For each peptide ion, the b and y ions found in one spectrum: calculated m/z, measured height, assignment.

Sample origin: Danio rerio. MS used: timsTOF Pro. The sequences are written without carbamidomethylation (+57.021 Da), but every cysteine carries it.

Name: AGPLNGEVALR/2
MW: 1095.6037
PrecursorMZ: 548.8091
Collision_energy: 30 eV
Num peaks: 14
226.119 190 b3
288.203 138 y2
339.203 204 b4
359.240 360 y3
453.246 239 b5
458.309 330 y4
510.267 165 b6
587.351 328 y5
639.310 88 b7
644.373 281 y6
758.416 999 y7
809.415 113 b9
871.500 564 y8
968.552 228 y9

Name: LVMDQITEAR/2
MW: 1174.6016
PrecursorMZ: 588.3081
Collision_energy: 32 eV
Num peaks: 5
476.246 220 y4
589.330 999 y5
700.370 410 b6
717.389 569 y6
832.416 410 y7

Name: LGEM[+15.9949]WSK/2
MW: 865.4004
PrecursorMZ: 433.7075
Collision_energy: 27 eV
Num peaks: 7
234.145 424 y2
300.155 500 b3
420.224 999 y3
447.191 424 b4
567.260 818 y4
696.302 136 y5
753.324 136 y6

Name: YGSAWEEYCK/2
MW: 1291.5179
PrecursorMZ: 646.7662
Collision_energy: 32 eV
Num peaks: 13
221.092 264 b2
307.143 471 y2
308.124 427 b3
379.161 245 b4
470.207 232 y3
565.241 295 b5
599.249 999 y4
694.283 126 b6
728.292 478 y5
914.371 302 y6
985.408 264 y7
1072.440 239 y8
1129.462 101 y9

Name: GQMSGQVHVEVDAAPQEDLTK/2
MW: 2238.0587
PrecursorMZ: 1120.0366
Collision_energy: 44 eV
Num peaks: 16
248.160 551 y2
361.245 775 y3
404.160 310 b4
476.271 758 y4
589.240 706 b6
605.314 465 y5
688.308 344 b7
825.367 586 b8
830.425 999 y7
901.463 310 y8
924.436 344 b9
972.500 413 y9
1053.478 706 b10
1087.527 293 y10
1186.595 362 y11
1267.574 207 b12